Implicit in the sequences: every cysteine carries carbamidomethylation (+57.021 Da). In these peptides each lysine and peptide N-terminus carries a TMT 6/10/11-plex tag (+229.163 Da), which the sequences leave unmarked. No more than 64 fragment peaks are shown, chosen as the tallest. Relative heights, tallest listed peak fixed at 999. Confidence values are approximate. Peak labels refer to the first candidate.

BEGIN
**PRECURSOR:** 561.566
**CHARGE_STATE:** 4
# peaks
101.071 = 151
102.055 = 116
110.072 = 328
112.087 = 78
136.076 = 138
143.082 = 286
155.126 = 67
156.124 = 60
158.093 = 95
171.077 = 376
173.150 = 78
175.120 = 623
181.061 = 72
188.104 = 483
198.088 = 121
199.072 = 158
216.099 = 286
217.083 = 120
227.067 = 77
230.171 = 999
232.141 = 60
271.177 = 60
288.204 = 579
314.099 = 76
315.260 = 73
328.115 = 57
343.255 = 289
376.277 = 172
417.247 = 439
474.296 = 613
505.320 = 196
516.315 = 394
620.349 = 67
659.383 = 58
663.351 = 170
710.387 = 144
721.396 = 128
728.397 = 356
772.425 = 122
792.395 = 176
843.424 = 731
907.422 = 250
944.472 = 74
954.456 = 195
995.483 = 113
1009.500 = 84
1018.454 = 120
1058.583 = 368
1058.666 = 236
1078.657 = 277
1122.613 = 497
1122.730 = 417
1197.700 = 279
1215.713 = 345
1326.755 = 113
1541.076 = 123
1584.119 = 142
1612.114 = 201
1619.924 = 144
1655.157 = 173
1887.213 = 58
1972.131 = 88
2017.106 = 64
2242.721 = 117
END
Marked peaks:
376.28	y1
505.32	y2
620.35	y3
721.40	y4
1078.66	y5
1215.71	y6
343.26	b1
474.30	b2
772.43	b5
1197.70	y6-H2O
1326.76	y7-NH3
315.26	a1
101.07	imm Q
102.06	imm E
110.07	imm H
230.17	whole tag
Peptide: LMPSNQQHKTDEK
Posterior probability: 99%
PTMs: only the fixed ones | Monoisotopic mass: 2242.2348 Da | Share of listed intensity explained: 30% | Taxon: Homo sapiens | Neutral mass: 2242.235 Da

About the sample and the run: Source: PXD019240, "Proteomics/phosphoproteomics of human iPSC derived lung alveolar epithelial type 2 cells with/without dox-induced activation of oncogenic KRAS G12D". The sample originates from Homo sapiens. The sample: strain: iPSC line with NKX2-1 GFP and SFTPC tdTomato reporters; material: iPSC-derived alveolar epithelial type 2 cells; genotype: doxycycline-inducible KRAS G12D in AAVS1; extract: whole proteome; tmt mix: doxycycline vs vehicle. Protein cleavage by trypsin. The instrument in this experiment was Q Exactive HF-X. The peak lists were processed by MaxQuant, which moves fragments of known charge to their 1+ m/z.